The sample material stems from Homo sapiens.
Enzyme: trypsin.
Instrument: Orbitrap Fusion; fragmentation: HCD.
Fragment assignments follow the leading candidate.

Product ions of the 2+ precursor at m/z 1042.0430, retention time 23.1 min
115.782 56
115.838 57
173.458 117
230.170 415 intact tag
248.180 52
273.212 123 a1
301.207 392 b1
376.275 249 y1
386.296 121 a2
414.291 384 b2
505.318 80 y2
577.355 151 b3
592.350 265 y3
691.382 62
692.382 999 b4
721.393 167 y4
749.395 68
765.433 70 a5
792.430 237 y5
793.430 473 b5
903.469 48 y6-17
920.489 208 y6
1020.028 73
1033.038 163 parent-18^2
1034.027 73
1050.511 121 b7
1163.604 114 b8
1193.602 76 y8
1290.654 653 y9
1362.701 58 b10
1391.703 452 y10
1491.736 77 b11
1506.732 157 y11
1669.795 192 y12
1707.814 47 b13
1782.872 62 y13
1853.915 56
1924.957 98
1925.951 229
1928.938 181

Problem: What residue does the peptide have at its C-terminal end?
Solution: Lysine, symbol K.

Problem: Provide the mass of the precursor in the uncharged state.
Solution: Applying (m/z − 1.00728) × 2 yields 2082.071 Da.

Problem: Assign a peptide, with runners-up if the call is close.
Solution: (+229.16)-AIYDTPC(+57.02)IQAESEK(+229.16) (confidence 0.99)

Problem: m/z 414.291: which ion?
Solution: The signal at m/z 414.291 corresponds to b2, namely the first 2 residues (AI), charge 1+.

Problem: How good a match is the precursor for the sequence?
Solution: Computed m/z 1042.0427, giving +0.3 ppm error.